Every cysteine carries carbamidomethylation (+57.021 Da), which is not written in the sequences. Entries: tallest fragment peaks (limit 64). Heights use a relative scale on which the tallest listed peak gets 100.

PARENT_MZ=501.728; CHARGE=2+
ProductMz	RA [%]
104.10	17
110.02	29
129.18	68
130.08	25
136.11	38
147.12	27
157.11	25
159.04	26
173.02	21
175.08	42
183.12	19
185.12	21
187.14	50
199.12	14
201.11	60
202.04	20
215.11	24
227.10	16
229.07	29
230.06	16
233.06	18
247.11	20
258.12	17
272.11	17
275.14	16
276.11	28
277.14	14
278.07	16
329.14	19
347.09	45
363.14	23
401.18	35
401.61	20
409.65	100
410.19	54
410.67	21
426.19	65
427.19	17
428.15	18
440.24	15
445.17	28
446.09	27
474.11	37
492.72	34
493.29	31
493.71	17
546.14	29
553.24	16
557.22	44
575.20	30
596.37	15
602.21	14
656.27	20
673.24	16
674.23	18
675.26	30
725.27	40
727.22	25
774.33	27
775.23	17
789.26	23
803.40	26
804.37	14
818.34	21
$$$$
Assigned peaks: 104.10 Imm-M | 157.11 y1-H2O | 175.08 y1 | 215.11 y2-NH3 | 276.11 b2 | 329.14 y3 | 347.09 b3 | 426.19 y4 | 427.19 y4 isotope | 428.15 b4-H2O | 492.72 precursor-H2O++ | 557.22 y5 | 656.27 y6 | 674.23 b6 | 727.22 y7
Hits:
#1 CDAVMPPGR (99%)
Mods: only the fixed ones | Molecular formula: C40H67N13O13S2 | Monoisotopic mass: 1001.4423 Da | Explained intensity: 25% | Backbone bonds with an ion: 6 of 8 | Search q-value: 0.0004 | From protein: Epidermal growth factor receptor kinase substrate 8-like protein 1 (EPS8L1, Q8TE68) | Location: 107-115 | Taxon: Homo sapiens | Measured neutral mass: 1001.441 Da

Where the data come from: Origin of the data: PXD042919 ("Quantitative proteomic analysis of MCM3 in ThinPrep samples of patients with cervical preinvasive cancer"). Taxon: Homo sapiens. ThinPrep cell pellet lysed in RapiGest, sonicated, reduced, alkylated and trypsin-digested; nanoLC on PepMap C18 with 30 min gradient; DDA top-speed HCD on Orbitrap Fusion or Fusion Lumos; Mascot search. The sample: material: cervical cytology cells (ThinPrep liquid-based sample); method: Orbitrap Fusion Lumos, DDA. Protein digestion was performed with trypsin. Fragment m/z values are accurate only to about 0.5.